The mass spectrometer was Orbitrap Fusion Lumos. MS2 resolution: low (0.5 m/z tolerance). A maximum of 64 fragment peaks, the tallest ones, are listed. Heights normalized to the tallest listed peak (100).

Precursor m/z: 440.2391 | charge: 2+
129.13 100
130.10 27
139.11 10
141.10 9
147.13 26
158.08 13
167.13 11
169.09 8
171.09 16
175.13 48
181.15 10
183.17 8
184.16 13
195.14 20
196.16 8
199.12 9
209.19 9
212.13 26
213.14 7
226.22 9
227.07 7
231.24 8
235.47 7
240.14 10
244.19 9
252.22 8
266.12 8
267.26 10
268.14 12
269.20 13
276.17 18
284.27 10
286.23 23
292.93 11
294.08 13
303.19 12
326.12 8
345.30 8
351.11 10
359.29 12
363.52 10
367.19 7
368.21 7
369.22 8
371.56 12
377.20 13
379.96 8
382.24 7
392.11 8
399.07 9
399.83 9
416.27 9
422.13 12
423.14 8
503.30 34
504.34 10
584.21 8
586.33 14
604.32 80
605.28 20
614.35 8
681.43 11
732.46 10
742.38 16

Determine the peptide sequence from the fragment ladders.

The neutral mass of the precursor (m/z 440.2391, 2+) is 878.464 Da.

Stepping through the y ions from the C-terminus, beginning from water plus a proton (19.018):
y1 175.13: +156.11 = R
y2 303.19: +128.06 = K/Q
y3 416.27: +113.08 = L/I
y4 503.30: +87.03 = S
y5 604.32: +101.02 = T
y6 732.46: +128.14 = K/Q
What is left from the last y ion to MH+: 147.01 = a gap consistent with F, or M(+15.99)

b-ion ladder, read starting at the N-terminus, from a single proton (1.007):
b2 276.17: +275.16 = a gap, perhaps F + K/Q, or K/Q + M(+15.99)
b3 377.20: +101.03 = T

So far the sequence reads [147.01 Da](K/Q)TSL(K/Q)R, with masses in place of the unread parts. L stands for leucine or isoleucine, which have the same mass.

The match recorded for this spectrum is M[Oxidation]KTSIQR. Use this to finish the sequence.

The gap of 147.01 is M[Oxidation], calculated 147.035.
Its calculated mass is 878.464 Da, and the precursor gives 878.464.

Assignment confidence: high, 99%
What each peak is: 158.08 (y1-NH3); 175.13 (y1); 252.22 (y4²⁺); 276.17 (b2); 303.19 (y2); 367.19 (y6²⁺); 377.20 (b3); 416.27 (y3); 503.30 (y4); 504.34 (y4 M+1); 586.33 (y5-H2O); 604.32 (y5); 605.28 (y5 M+1); 732.46 (y6)